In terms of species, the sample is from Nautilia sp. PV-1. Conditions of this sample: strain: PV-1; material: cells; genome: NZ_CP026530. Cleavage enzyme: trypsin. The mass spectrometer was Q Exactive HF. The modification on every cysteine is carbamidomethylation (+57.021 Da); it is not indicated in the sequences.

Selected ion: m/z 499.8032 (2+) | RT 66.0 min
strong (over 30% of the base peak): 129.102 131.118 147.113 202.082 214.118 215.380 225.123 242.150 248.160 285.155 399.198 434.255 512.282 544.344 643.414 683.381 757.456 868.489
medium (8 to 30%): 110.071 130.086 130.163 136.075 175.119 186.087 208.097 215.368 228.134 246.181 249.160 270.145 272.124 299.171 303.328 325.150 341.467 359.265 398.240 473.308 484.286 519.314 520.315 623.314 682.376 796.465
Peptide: IQNVANIVK [firm]
PTMs: none; Theoretical neutral mass: 997.5920 Da; Precursor mass error: -0.2 ppm; Precursor neutral mass: 997.592 Da
Annotation:
y1 147.113
y2 246.181
y3 359.265
y4 473.308
y5 544.344
y6 643.414
y7 757.456
b2 242.150
y1-H2O 129.102
y1-NH3 130.086
y8-NH3 868.489
b2-NH3 225.123
b6-NH3 623.314
internal NVA 285.155
internal ANI 299.171
internal VANI 398.240
internal NVAN 399.198